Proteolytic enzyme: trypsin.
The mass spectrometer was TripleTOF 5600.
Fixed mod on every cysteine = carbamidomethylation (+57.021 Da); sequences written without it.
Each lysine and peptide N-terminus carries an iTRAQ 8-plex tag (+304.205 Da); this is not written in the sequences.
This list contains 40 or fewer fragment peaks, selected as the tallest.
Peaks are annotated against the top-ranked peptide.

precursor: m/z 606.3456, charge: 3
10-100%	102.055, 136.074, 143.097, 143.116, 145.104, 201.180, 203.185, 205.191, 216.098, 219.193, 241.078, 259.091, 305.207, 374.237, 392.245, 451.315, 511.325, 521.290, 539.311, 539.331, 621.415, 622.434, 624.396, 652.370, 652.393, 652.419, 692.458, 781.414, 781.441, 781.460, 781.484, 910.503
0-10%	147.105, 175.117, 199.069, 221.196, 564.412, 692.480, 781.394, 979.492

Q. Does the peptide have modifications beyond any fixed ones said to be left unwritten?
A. No, there is none to report.

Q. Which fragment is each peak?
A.
102.055	immonium E
216.098	internal-SQ
259.091	internal-EE
392.245	b1
451.315	y1
511.325	a2
539.311	b2
564.412	y2
621.415	y3
624.396	a3
652.393	b3
692.458	y4
781.441	b4
979.492	b6-H2O

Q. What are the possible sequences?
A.
1. SFIEESQAGIK | 99%

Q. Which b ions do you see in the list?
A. b1, b2, b3 and b4.

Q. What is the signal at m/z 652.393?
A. At m/z 652.393: b3, corresponding to the first 3 residues (SFI), charge 1+.

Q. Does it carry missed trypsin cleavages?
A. None.